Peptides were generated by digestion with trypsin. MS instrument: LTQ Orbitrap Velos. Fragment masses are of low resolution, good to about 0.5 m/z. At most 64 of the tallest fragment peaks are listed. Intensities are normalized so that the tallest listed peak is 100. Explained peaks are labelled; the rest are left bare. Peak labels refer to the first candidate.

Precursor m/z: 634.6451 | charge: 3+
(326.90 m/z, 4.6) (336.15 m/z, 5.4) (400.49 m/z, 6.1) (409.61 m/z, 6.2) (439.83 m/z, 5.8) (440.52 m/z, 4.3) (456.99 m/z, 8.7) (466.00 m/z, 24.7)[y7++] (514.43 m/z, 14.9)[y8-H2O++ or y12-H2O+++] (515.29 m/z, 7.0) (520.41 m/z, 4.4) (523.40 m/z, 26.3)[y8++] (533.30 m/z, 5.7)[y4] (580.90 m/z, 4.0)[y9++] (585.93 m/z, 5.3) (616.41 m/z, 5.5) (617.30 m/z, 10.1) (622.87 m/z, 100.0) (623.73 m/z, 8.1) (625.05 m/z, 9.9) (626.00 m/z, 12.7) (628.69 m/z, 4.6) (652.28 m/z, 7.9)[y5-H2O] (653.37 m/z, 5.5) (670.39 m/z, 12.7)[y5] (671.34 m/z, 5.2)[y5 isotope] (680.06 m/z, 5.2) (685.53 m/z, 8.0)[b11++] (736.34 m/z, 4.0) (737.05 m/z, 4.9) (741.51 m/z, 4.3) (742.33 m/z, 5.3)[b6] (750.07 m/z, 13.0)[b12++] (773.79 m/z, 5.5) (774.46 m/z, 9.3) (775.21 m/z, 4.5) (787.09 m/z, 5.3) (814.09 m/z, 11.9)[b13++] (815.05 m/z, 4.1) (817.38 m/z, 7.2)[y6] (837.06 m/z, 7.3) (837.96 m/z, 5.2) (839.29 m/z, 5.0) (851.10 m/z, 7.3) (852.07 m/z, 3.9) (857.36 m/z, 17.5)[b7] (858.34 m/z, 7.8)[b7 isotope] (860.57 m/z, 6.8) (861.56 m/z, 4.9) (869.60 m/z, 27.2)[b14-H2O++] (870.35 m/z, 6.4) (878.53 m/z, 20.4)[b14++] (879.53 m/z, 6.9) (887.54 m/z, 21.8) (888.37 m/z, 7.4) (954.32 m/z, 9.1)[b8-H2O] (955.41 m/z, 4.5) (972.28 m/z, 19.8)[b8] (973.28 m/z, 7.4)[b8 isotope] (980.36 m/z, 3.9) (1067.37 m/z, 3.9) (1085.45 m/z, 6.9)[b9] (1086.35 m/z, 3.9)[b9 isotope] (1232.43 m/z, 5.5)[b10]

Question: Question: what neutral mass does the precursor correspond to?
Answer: 1900.913 Da, the result of (m/z minus 1.00728) times 3.

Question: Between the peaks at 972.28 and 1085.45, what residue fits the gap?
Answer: The residue matching the gap of 113.17 is leucine or isoleucine (L/I), residue mass 113.08.

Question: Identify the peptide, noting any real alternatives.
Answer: EVDRLEDDLFHEKEK - very strong, 99%

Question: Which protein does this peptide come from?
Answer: Tropomyosin-1 (A0A7S5LK41), residues 252 to 266.

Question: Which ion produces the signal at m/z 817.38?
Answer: What appears at m/z 817.38 is y6, namely the last 6 residues (FHEKEK), charge 1+.